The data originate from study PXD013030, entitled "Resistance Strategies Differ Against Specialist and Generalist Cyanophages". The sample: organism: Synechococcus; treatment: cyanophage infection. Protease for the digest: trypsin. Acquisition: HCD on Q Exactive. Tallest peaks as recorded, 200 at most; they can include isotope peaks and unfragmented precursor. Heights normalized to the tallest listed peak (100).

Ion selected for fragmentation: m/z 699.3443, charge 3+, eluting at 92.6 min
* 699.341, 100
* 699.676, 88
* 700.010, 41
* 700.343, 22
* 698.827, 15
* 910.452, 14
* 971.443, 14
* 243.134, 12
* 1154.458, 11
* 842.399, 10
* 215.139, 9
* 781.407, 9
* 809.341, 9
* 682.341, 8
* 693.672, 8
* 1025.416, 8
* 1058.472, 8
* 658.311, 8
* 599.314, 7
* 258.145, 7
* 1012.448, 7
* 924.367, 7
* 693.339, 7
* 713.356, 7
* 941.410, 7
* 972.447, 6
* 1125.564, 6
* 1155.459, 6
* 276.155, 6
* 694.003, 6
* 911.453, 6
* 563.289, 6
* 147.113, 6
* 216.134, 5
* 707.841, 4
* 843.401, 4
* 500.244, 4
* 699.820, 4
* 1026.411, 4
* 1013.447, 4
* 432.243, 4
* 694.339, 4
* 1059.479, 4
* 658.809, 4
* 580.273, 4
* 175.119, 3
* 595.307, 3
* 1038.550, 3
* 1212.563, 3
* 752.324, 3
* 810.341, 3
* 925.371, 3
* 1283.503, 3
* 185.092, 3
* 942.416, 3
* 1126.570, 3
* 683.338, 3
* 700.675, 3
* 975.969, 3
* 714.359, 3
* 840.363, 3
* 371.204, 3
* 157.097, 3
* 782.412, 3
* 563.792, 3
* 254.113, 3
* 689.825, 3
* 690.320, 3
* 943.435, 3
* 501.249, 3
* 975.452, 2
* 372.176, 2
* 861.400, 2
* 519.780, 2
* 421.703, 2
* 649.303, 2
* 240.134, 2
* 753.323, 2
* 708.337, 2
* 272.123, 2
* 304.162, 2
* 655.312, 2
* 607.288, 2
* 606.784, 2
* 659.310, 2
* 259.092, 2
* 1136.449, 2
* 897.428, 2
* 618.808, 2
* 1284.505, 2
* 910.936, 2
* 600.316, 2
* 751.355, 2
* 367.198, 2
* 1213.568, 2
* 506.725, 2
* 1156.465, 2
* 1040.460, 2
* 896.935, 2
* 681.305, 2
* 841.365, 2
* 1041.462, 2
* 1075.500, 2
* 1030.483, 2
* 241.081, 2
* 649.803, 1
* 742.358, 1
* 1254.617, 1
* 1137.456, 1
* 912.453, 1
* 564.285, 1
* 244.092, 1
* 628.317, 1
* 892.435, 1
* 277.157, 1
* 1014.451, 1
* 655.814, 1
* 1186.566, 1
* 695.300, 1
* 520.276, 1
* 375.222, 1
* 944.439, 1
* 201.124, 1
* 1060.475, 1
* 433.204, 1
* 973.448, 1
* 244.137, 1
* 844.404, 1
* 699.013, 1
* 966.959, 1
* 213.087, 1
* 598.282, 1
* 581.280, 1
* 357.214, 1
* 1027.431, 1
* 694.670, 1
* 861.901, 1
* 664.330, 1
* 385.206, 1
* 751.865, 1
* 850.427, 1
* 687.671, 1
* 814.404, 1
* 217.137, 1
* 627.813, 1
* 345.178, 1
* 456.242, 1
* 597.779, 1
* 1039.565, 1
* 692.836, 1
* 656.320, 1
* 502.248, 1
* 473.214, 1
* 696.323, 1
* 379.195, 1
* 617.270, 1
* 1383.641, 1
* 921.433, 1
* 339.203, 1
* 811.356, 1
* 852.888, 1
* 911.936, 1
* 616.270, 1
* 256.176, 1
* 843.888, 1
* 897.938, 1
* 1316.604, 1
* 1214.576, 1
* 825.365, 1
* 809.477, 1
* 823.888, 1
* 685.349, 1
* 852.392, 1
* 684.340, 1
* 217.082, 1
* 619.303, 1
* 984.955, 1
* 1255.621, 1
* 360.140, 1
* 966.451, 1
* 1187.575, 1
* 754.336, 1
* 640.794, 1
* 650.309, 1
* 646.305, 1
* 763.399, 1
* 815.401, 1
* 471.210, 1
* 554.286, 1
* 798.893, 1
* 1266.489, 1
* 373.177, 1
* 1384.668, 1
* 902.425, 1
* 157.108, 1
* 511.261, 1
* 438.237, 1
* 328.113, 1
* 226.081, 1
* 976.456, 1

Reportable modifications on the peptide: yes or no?
No, there is none to report.

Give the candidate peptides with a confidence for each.
* RVDEVNEESKEVSYGVEK (confident)

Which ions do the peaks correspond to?
147.113 y(1) +K, 276.155 y(2) +E, 375.222 y(3) +V, 432.243 y(4) +G, 595.307 y(5) +Y, 682.341 y(6) +S, 781.407 y(7) +V, 910.452 y(8) +E, 1038.550 y(9) +K, 519.780 y(9)++, 1125.564 y(10) +S, 563.289 y(10)++, 1254.617 y(11) +E, 627.813 y(11)++, 798.893 y(14)++ +VNE, 256.176 b(2) +RV, 371.204 b(3) +D, 500.244 b(4) +E, 599.314 b(5) +V, 713.356 b(6) +N, 842.399 b(7) +E, 421.703 b(7)++, 971.443 b(8) +E, 1058.472 b(9) +S, 1186.566 b(10) +K, 658.311 b(11)++ +E, 707.841 b(12)++ +V, 751.355 b(13)++ +S, 861.400 b(15)++ +YG, 910.936 b(16)++ +V, 975.452 b(17)++ +E, 258.145 y(2)-H2O, 357.214 y(3)-H2O, 664.330 y(6)-H2O, 763.399 y(7)-H2O, 892.435 y(8)-H2O, 511.261 y(9)-NH3++, 554.286 y(10)-H2O++, 618.808 y(11)-H2O++, 696.323 b(6)-NH3, 825.365 b(7)-NH3, 1040.460 b(9)-H2O, 649.303 b(11)-H2O++, 742.358 b(13)-H2O++, 823.888 b(14)-H2O++, 852.392 b(15)-H2O++, 902.425 b(16)-NH3++, 966.451 b(17)-H2O++, 814.404 a(7), 1030.483 a(9), 693.339 prec-H2O+++, 699.341 prec+++, 157.097 internal GV, 216.134 internal SK, 217.082 internal ES, 226.081 internal NE-H2O, 241.081 internal EE-H2O, 244.092 internal NE, 259.092 internal EE, 345.178 internal ESK, 217.137 internal SK isotope, 277.157 y(2) isotope, 501.249 b(4) isotope, 563.792 y(10)++ isotope, 600.316 b(5) isotope, 649.803 b(11)-H2O++ isotope, 650.309 b(11)-H2O++ 2nd isotope, 658.809 b(11)++ isotope, 659.310 b(11)++ 2nd isotope, 683.338 y(6) isotope, 684.340 y(6) 2nd isotope, 693.672 prec-H2O+++ isotope, 694.003 prec-H2O+++ 2nd isotope, 694.339 prec-H2O+++ 3rd isotope, 699.676 prec+++ isotope, 700.010 prec+++ 2nd isotope, 700.343 prec+++ 3rd isotope, 708.337 b(12)++ isotope, 714.359 b(6) isotope, 782.412 y(7) isotope, 815.401 a(7) isotope, 843.401 b(7) isotope, 844.404 b(7) 2nd isotope, 852.888 b(15)-H2O++ isotope, 861.901 b(15)++ isotope, 911.453 y(8) isotope, 912.453 y(8) 2nd isotope, 966.959 b(17)-H2O++ isotope, 972.447 b(8) isotope, 973.448 b(8) 2nd isotope, 1041.462 b(9)-H2O isotope, 1059.479 b(9) isotope, 1060.475 b(9) 2nd isotope, 1126.570 y(10) isotope, 1187.575 b(10) isotope, 1255.621 y(11) isotope